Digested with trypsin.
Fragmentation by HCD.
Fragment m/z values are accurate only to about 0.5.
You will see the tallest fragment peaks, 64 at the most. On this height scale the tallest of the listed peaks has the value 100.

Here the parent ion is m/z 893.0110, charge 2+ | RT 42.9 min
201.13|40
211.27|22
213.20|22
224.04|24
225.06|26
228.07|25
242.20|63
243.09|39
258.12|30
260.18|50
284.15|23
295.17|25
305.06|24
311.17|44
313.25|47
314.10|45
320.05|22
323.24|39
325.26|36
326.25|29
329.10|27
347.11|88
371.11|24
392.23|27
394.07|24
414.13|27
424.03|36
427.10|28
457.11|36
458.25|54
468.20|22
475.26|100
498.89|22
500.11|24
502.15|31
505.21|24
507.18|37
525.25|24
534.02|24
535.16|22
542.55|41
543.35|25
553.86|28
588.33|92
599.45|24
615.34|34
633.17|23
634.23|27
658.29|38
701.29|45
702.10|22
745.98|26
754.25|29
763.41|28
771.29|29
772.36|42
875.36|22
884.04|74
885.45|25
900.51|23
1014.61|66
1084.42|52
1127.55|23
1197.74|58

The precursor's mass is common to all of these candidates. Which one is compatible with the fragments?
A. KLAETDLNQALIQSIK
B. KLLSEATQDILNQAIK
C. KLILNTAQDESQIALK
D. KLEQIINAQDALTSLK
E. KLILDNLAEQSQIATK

Option A. The matched b and y ions number 21 for A, 5 for B, 7 for C, 8 for D and 3 for E.

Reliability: 99%
Matched peaks: 224.04 -> b2-18, 225.06 -> b2-17, 242.20 -> b2, 260.18 -> y2, 295.17 -> b3-18, 313.25 -> b3, 329.10 -> y3-18, 347.11 -> y3, 414.13 -> a4, 475.26 -> y4, 525.25 -> b5-18, 588.33 -> y5, 599.45 -> b11^2+, 658.29 -> b6, 701.29 -> y6, 702.10 -> y6 isotope, 763.41 -> b14^2+ or y14-18^2+, 771.29 -> b7, 772.36 -> y7, 884.04 -> p-18^2+, 885.45 -> b8, 900.51 -> y8, 1014.61 -> y9, 1084.42 -> b10, 1127.55 -> y10, 1197.74 -> b11